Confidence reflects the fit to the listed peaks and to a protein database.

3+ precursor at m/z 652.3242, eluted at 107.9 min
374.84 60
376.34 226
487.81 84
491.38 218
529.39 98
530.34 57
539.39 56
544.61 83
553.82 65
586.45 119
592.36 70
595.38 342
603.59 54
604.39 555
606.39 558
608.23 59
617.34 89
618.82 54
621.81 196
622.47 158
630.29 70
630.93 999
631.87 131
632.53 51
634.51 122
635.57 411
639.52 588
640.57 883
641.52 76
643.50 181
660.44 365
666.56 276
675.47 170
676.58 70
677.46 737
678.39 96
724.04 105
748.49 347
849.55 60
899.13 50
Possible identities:
- [TMT6plex]-LGEMW[Dioxidation]NNTAADDK[TMT6plex] (confidence 0.85)
Explained intensity: 61%; Backbone bonds with an ion: 9 of 12
Peak annotations:
- 376.34: y1
- 491.38: y2
- 606.39: y3
- 677.46: y4
- 748.49: y5
- 374.84: y5 2+
- 849.55: y6
- 539.39: y8 2+
- 529.39: b3
- 660.44: b4
- 553.82: b7 2+
- 604.39: b8 2+
- 675.47: b10 2+
- 487.81: b6-H2O 2+
- 595.38: b8-H2O 2+
- 630.93: b9-H2O 2+
- 666.56: b10-H2O 2+
- 724.04: b11-H2O 2+
- 632.53: a4
- 678.39: y4 M+1

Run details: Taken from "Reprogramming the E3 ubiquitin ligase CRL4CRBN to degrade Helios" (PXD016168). Source species: Homo sapiens. Recorded for this sample: run type: fraction series; strain: Jurkat; material: cells; health: T-cell acute lymphoblastic leukemia cell line; time: 4 hours; tmt channels: vehicle (DMSO) x3, ALV1 1 µM, ALV2 1 µM; fraction: 18. Digestion of the proteins employed trypsin. Spectra were recorded on Orbitrap Fusion Lumos using CID fragmentation. Fragment tolerance: 0.5 m/z.